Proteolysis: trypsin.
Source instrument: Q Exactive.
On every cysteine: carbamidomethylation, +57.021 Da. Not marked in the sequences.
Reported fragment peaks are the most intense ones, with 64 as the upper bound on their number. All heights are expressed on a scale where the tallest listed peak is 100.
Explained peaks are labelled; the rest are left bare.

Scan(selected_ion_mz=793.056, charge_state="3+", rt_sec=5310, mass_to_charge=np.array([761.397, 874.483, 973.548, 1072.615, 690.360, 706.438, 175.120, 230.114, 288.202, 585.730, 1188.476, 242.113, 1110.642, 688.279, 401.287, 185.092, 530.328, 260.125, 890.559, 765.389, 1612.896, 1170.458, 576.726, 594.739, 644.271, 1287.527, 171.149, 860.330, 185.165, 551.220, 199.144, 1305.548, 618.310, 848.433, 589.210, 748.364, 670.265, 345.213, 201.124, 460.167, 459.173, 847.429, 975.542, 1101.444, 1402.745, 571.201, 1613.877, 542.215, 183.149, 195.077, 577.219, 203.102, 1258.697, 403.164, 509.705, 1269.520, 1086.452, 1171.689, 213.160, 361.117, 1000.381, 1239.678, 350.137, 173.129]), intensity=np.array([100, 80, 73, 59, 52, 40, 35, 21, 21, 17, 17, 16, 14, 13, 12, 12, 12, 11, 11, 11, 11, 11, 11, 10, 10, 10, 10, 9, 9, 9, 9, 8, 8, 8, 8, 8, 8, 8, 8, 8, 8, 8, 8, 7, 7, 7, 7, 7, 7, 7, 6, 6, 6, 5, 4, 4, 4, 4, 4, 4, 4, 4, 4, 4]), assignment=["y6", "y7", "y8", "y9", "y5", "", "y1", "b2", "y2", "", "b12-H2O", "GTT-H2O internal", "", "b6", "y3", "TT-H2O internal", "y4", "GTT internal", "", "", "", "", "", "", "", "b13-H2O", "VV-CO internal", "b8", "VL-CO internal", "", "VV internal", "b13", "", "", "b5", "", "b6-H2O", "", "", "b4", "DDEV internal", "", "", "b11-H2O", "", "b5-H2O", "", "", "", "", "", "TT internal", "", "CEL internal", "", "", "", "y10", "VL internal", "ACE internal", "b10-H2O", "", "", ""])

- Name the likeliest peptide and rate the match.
  TQDDEVGDGTTSVVVLACELLR (99%)

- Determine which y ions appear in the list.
  y1, y2, y3, y4, y5, y6, y7, y8, y9 and y10.

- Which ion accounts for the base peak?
  m/z 761.397, ion y6, the last 6 residues (ACELLR), charge 1+.